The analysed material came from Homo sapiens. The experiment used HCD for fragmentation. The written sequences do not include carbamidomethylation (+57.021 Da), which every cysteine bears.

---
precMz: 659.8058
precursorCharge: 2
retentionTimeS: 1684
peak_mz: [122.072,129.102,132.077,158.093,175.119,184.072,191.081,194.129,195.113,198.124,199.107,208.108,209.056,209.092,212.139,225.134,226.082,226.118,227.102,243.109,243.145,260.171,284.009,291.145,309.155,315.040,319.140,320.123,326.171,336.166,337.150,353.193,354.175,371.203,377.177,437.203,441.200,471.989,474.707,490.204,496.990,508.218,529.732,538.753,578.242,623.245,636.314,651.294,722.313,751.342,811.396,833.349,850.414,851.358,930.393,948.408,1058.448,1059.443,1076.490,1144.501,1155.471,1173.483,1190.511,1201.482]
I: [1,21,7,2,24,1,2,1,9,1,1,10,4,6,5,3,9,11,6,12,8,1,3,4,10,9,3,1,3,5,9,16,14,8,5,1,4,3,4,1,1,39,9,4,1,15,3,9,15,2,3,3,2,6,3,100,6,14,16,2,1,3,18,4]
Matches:
1. KNQPEVDMSDR, 0.99
Precursor mass error: -1.0 ppm; Share of listed intensity explained: 70%; Bond coverage: 9 of 10; Organism: Homo sapiens; Order not fixed by the main ion series: S9-D10
Interpreted peaks: 175.119: y1, 377.177: y3, 508.218: y4, 623.245: y5, 722.313: y6, 851.358: y7, 948.408: y8, 474.707: y8++, 1190.511: y10, 243.145: b2, 371.203: b3, 811.396: b7, 1144.501: b10, 158.093: y1-NH3, 490.204: y4-H2O, 833.349: y7-H2O, 930.393: y8-H2O, 1058.448: y9-H2O, 1059.443: y9-NH3, 529.732: y9-H2O++, 1173.483: y10-NH3, 225.134: b2-H2O, 226.118: b2-NH3, 353.193: b3-H2O, 354.175: b3-NH3, 651.294: prec-NH3++, 199.107: internal-PE-CO, 209.092: internal-PE-H2O, 227.102: internal-PE, 243.109: internal-NQ, 326.171: internal-PEV, 441.200: internal-PEVD